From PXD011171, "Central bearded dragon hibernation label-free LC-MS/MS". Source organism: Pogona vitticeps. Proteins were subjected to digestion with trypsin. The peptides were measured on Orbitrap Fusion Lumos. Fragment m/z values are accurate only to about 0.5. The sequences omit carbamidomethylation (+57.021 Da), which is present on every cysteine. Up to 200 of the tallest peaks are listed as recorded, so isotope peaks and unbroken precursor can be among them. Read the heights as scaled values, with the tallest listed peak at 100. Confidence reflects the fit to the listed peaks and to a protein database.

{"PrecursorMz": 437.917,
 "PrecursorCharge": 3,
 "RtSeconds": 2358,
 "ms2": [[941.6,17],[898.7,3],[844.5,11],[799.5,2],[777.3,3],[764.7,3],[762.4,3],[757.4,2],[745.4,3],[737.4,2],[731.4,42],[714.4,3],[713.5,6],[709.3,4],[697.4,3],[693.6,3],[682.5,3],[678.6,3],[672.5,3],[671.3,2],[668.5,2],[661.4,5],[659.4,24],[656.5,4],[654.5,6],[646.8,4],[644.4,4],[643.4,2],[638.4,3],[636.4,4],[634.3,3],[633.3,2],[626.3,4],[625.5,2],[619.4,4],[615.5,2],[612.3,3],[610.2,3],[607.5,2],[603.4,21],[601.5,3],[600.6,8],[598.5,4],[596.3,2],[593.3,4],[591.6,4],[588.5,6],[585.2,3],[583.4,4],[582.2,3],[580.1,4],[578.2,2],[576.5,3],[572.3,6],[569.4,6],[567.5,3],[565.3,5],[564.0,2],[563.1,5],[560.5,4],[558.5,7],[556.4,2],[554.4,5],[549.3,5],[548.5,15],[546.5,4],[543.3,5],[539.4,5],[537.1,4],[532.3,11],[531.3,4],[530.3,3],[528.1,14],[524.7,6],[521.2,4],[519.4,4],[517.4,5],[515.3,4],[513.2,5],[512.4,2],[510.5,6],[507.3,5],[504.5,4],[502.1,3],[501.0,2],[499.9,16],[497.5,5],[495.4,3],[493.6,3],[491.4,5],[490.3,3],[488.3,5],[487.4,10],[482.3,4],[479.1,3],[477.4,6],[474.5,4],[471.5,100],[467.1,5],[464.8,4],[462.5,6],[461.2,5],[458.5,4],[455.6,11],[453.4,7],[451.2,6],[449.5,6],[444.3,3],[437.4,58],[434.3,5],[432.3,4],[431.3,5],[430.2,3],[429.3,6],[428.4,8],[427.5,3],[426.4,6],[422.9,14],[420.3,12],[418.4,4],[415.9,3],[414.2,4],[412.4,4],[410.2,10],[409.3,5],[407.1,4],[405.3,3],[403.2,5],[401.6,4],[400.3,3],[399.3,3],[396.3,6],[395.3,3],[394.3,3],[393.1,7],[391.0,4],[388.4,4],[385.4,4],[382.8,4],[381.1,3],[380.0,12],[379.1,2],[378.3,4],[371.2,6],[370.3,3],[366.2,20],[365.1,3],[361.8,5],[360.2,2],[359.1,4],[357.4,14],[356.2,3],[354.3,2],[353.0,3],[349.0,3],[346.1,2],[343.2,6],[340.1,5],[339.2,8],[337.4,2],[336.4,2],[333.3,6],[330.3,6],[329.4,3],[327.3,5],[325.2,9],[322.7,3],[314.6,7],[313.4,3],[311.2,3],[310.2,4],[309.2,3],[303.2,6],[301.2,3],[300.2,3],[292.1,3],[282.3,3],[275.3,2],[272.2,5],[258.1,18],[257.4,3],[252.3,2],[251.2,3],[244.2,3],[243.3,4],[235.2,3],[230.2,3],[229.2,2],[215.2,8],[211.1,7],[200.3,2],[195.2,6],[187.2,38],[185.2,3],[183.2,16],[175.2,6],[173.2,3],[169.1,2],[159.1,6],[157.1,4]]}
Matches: {"ADAIPIQAAKASR": 0.99}
PTMs: none; Molecular formula: C56H98N18O18; Explained intensity: 27%; Species: Pogona vitticeps; Measured neutral mass: 1310.729 Da; Order not fixed by the main ion series: A1-D2, A9-R13
Labelled peaks:
y5 532.3
y6 +A 603.4
y7 +Q 731.4
y7^2 366.2
y8 +I 844.5
y8^2 422.9
y9 +P 941.6
y9^2 471.5
y10^2 +I 528.1
b2 +AD 187.2
b3 +A 258.1
b4 +I 371.2
y7-H2O^2 357.4